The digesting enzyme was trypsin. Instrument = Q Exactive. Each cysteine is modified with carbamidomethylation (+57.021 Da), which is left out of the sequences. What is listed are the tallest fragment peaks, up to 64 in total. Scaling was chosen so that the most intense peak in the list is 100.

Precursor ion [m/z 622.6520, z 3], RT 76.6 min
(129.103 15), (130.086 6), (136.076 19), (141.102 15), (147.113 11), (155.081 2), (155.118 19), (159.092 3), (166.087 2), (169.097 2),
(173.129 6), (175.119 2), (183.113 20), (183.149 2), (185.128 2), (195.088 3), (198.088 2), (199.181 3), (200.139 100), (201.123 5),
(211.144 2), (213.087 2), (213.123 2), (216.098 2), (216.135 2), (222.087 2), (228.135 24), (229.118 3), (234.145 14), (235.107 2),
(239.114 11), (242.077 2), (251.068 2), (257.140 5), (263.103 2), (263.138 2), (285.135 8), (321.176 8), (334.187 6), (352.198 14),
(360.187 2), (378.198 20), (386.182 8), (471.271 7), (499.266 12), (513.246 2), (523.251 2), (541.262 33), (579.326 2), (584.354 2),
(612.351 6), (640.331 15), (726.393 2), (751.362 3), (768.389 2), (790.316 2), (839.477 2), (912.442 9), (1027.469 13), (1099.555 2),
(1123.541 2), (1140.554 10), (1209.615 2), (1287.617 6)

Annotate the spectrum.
{"147.113": "y1 +K", "234.145": "y2 +S", "321.176": "y3 +S", "378.198": "y4 +G", "541.262": "y5 +Y", "640.331": "y6 +V", "768.389": "y7 +Q", "912.442": "y9 +GS", "1027.469": "y10 +D", "1140.554": "y11 +I", "1287.617": "y12 +F", "228.135": "b2 +NI", "579.326": "b5 +ITH", "726.393": "b6 +F", "839.477": "b7 +I", "129.103": "y1-H2O", "130.086": "y1-NH3", "216.135": "y2-H2O", "360.187": "y4-H2O", "523.251": "y5-H2O", "751.362": "y7-NH3", "200.139": "a2", "198.088": "SQ-H2O internal", "201.123": "ID-CO internal", "216.098": "SQ internal", "229.118": "ID internal", "239.114": "TH internal", "257.140": "HF-CO internal", "263.138": "VY internal", "285.135": "HF internal", "334.187": "ITH-H2O internal", "352.198": "ITH internal", "386.182": "THF internal", "499.266": "ITHF internal", "513.246": "HFID internal", "136.076": "Imm-Y"}

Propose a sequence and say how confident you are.
NIITHFIDGSQVYGSSK (almost certain)